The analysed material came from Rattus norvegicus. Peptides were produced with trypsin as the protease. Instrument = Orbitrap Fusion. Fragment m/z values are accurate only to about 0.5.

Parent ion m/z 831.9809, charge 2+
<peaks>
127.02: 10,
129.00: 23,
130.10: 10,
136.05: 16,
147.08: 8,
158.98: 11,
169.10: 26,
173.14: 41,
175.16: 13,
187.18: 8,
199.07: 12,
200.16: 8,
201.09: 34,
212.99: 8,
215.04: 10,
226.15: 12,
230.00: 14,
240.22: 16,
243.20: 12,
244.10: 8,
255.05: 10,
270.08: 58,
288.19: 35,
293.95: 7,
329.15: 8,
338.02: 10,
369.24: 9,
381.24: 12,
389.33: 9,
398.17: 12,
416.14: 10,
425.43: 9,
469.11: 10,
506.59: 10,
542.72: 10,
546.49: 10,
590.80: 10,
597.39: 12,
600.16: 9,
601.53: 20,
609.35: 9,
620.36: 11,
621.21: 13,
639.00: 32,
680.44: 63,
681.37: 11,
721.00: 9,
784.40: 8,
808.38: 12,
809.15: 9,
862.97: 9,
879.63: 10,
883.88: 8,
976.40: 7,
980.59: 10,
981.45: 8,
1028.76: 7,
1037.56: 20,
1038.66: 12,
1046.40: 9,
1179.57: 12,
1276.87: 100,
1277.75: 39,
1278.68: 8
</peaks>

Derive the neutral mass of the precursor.
1661.947 Da, calculated as (m/z − 1.00728) × 2.

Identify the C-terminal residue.
R, that is, arginine.

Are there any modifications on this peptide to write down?
No, there is none to report.

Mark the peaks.
175.16,y_1 +R
680.44,y_6
808.38,y_7 +K
879.63,y_8 +A
980.59,y_9 +T
1037.56,y_10 +G
1179.57,y_12 +AA
1276.87,y_13 +P
639.00,y_13++
201.09,b_2 +SL
288.19,b_3 +S
784.40,b_9
270.08,b_3-H2O
369.24,b_4-H2O
173.14,a_2
681.37,y_6 M+1
1038.66,y_10 M+1
1277.75,y_13 M+1

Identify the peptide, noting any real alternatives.
SLSVPAAGTAKPPTLPR
How sure: 0.99
Lower-ranked matches: none found

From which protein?
Tuberin (Tsc2, P49816), residues 1252 to 1268.

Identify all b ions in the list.
b2, b3 and b9.

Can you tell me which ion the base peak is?
The identity of the m/z 1276.87 peak is y_13: the last 13 residues (PAAGTAKPPTLPR), charge 1+.